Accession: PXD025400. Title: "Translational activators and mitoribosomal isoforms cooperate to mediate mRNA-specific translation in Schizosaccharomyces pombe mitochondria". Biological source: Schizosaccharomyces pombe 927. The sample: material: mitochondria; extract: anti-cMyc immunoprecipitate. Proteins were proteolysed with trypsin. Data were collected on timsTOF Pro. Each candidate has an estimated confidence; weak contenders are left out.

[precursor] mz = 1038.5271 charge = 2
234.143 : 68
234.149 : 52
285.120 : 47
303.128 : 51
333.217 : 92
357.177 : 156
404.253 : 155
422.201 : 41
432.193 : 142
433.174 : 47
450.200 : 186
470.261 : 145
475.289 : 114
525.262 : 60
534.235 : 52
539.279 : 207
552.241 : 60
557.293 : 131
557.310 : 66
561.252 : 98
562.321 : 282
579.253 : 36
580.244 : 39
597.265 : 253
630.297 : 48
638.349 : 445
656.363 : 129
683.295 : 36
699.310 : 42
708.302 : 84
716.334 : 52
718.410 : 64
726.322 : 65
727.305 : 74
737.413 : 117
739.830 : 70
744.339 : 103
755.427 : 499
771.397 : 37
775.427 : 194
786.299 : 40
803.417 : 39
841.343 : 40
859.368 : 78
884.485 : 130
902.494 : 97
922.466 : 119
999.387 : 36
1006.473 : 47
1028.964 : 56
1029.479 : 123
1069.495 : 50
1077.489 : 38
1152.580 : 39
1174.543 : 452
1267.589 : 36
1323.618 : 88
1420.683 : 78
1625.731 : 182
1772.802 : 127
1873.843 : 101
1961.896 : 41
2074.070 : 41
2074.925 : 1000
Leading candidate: DIQLSVVFPPC[Carbamidomethyl]NTSELEK
Assignment confidence: very likely, 90%
Modified residues: carbamidomethylation on C11 | Calculated monoisotopic mass: 2075.0245 Da | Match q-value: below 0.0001 | Protein: GDP-Man:Man(3)GlcNAc(2)-PP-Dol alpha-1,2-mannosyltransferase (alg11, O74878) | Location: 251-268 | Observed mass: 2075.040 Da | Order not shown by the fragments: D1-Q3, P10-K18
Interpreted peaks:
234.143 : 68 unknown
234.149 : 52 unknown
285.120 : 47 unknown
303.128 : 51 unknown
333.217 : 92 unknown
357.177 : 156 b3
404.253 : 155 unknown
422.201 : 41 unknown
432.193 : 142 unknown
433.174 : 47 unknown
450.200 : 186 unknown
470.261 : 145 b4
475.289 : 114 unknown
525.262 : 60 unknown
534.235 : 52 unknown
539.279 : 207 b5-H2O
552.241 : 60 unknown
557.293 : 131 b5
557.310 : 66 unknown
561.252 : 98 unknown
562.321 : 282 unknown
579.253 : 36 unknown
580.244 : 39 unknown
597.265 : 253 unknown
630.297 : 48 unknown
638.349 : 445 b6-H2O
656.363 : 129 b6
683.295 : 36 unknown
699.310 : 42 unknown
708.302 : 84 unknown
716.334 : 52 unknown
718.410 : 64 unknown
726.322 : 65 unknown
727.305 : 74 unknown
737.413 : 117 b7-H2O
739.830 : 70 unknown
744.339 : 103 unknown
755.427 : 499 b7
771.397 : 37 unknown
775.427 : 194 unknown
786.299 : 40 unknown
803.417 : 39 unknown
841.343 : 40 unknown
859.368 : 78 unknown
884.485 : 130 b8-H2O
902.494 : 97 b8
922.466 : 119 unknown
999.387 : 36 unknown
1006.473 : 47 unknown
1028.964 : 56 unknown
1029.479 : 123 unknown
1069.495 : 50 unknown
1077.489 : 38 y9
1152.580 : 39 unknown
1174.543 : 452 y10
1267.589 : 36 unknown
1323.618 : 88 unknown
1420.683 : 78 y12
1625.731 : 182 unknown
1772.802 : 127 unknown
1873.843 : 101 unknown
1961.896 : 41 unknown
2074.070 : 41 unknown
2074.925 : 1000 unknown
Further peaks fit a co-eluting peptide: NSTFFFDFM[Oxidation]M[Oxidation]GGVSAAVSK (2+), giving 234.14 (y2), 303.13 (b3), 404.25 (y4), 450.20 (b4), 475.29 (y5), 562.32 (y6), 597.27 (b5), 718.41 (y8), 744.34 (b6), 775.43 (y9), 859.37 (b7), 922.47 (y10), 1625.73 (y15), 1772.80 (y16), 1873.84 (y17)